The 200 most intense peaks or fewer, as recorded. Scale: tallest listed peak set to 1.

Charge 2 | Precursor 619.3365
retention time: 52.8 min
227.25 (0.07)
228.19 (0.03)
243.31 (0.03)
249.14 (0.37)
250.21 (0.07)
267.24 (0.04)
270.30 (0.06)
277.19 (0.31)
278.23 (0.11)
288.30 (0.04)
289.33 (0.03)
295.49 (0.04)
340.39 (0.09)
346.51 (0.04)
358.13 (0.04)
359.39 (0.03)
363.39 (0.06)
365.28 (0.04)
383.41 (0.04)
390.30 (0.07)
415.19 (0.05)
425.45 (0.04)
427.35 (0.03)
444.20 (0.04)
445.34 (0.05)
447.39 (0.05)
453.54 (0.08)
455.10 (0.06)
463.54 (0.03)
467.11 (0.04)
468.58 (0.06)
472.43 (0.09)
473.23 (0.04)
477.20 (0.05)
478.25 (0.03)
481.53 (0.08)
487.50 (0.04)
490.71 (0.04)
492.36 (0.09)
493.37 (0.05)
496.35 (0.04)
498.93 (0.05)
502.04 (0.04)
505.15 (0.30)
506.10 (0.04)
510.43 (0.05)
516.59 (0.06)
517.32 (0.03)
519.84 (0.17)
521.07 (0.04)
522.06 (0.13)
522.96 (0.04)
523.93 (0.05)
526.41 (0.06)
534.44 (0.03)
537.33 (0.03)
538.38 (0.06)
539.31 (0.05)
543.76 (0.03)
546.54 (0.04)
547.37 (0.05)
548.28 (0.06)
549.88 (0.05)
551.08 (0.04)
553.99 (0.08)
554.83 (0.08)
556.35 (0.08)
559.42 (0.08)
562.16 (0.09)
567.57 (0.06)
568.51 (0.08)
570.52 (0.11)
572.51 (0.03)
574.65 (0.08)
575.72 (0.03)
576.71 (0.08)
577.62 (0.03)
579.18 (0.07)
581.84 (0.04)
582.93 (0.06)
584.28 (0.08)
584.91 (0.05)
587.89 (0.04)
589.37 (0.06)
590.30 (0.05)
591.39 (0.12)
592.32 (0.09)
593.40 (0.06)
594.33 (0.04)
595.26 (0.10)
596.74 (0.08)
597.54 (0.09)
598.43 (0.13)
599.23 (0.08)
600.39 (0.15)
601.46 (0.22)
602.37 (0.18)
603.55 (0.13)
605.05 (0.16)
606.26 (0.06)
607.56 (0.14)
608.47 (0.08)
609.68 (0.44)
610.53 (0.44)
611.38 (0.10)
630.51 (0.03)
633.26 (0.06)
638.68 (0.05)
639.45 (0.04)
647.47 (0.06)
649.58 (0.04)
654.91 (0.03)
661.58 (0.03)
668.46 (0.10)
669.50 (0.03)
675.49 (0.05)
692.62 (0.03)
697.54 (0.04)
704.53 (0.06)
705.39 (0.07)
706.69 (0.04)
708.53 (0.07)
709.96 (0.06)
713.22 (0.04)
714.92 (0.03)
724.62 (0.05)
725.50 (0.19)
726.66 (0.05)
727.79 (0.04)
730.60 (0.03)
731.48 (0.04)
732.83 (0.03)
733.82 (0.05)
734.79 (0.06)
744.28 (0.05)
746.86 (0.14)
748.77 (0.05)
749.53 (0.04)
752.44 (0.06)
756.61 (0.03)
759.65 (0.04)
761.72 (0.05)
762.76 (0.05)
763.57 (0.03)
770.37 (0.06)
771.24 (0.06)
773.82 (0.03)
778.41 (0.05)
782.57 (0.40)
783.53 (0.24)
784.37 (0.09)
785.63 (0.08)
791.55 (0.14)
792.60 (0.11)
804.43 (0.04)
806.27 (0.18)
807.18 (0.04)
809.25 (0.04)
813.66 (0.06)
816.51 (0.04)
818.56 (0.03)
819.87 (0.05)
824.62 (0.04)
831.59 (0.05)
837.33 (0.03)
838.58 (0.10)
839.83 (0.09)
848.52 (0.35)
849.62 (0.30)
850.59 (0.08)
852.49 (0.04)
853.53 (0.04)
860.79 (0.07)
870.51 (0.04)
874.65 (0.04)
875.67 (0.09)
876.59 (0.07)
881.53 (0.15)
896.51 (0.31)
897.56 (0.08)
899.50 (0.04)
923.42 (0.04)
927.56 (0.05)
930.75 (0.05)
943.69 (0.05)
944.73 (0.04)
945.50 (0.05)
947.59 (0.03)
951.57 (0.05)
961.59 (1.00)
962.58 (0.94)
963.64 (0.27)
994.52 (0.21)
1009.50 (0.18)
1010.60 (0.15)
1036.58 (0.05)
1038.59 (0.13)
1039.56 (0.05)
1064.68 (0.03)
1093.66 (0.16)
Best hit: YILGSIVESEK
Certainty: high
Modified residues: none
Elemental formula: C56H92N12O19
Calculated mass: 1236.6602 Da
Precursor mass error: -1.4 ppm
Explained intensity: 16%
From protein: Rho guanine nucleotide exchange factor 10 (Arhgef10, Q8C033)
Neutral mass: 1236.658 Da
Fragment matches: a2+ at 249.14 | b2+ at 277.19 | b3+ at 390.30 | b4+ at 447.39 | y9++ at 481.53 | y4+ at 492.36 | b5+ at 534.44 | y5+ at 591.39 | b6+ at 647.47 | y7+ at 791.55 | y8+ at 848.52 | b8+ at 875.67 | y9+ at 961.59

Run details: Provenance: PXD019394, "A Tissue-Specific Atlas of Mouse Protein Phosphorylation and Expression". The analysed material came from Mus musculus. Sample conditions: run type: fraction series; material: brain; extract: whole proteome, in-gel tryptic digest; fraction: 3. The peptides come from proteins digested with trypsin. The peptide ions were fragmented by CID; the mass spectrometer was LTQ Orbitrap. MS2 resolution: low (0.5 m/z tolerance).